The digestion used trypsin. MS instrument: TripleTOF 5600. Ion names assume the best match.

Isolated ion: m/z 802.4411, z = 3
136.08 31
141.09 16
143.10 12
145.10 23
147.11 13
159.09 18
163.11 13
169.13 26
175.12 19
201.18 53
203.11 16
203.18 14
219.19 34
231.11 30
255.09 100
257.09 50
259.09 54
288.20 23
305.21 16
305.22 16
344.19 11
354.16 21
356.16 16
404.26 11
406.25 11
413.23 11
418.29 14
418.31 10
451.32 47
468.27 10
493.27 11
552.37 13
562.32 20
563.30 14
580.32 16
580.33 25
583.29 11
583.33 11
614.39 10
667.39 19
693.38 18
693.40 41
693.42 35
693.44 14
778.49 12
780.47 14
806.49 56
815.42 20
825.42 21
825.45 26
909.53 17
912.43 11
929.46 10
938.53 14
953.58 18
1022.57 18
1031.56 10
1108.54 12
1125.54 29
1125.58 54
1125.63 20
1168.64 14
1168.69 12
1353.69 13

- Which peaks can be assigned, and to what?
  175.12 (y1 +R); 815.42 (y7); 929.46 (y8 +N); 1125.58 (y10 +PV); 563.30 (y10++); 1353.69 (y12 +DL); 406.25 (b1 +(itraq8)-T); 580.32 (b3 +SS); 693.40 (b4 +I); 806.49 (b5 +I); 953.58 (b6 +F); 912.43 (y8-NH3); 1108.54 (y10-NH3); 562.32 (b3-H2O); 136.08 (imm(Y))

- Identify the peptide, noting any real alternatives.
  (itraq8)-TSSIIFVDLPVNTGFTYAR
Confidence in the match: near certain

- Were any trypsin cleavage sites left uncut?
  None.